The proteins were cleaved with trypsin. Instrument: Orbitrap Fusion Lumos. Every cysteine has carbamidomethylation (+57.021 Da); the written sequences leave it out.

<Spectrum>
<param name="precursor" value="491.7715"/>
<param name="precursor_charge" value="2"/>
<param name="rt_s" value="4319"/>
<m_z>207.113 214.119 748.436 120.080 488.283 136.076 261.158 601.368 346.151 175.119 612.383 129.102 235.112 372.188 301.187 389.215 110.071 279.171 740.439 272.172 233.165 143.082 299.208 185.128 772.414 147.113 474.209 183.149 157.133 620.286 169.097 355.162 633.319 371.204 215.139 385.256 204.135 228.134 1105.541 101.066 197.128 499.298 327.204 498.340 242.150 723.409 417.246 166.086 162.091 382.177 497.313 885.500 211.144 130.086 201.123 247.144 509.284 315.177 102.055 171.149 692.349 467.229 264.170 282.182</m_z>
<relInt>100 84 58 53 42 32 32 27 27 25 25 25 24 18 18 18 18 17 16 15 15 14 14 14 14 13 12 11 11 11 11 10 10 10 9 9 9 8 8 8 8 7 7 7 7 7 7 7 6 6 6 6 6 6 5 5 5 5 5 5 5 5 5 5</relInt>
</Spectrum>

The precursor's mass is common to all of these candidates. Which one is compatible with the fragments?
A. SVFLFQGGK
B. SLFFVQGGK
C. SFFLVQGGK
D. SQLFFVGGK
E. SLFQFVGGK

SFFLVQGGK, choice C. The b and y ions that match come to 4 for A, 6 for B, 9 for C, 3 for D and 4 for E.

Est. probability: 0.99
Peaks accounted for: a2 (207.113), y7 (748.436), imm(F) (120.080), y5 (488.283), y3 (261.158), y6 (601.368), y1-18 (129.102), y4-17 (372.188), y6^2 (301.187), y4 (389.215), y1 (147.113), y4-18 (371.204), y2 (204.135), internal VQ (228.134), b3 (382.177), y1-17 (130.086)